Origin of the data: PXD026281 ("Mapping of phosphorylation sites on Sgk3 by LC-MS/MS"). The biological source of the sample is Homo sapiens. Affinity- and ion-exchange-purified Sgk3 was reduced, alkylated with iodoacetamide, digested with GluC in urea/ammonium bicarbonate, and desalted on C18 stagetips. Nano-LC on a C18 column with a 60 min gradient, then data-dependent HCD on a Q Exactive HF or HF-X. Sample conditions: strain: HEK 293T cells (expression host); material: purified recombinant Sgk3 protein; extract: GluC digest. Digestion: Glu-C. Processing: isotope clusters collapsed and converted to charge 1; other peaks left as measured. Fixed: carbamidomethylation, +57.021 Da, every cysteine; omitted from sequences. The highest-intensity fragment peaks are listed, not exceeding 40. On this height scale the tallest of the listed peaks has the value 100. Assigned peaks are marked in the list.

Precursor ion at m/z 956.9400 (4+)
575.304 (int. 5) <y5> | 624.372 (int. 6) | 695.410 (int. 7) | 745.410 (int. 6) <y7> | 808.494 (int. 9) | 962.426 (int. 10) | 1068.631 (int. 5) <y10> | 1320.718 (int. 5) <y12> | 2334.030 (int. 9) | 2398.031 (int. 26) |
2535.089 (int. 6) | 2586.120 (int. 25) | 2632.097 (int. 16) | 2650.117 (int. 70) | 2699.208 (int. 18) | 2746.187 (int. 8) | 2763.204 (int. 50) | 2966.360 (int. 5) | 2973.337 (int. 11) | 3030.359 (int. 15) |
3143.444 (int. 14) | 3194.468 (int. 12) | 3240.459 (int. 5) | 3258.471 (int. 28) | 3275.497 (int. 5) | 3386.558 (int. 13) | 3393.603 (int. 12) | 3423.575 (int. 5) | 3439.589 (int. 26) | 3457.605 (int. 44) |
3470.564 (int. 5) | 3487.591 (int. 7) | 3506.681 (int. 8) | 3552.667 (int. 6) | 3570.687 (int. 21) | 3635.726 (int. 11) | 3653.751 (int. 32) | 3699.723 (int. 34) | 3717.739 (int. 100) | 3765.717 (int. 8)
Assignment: GRCGGRM(diox)FDCRDVAFTVGEGEDHDIPIGIDKALE (prob. 0.30)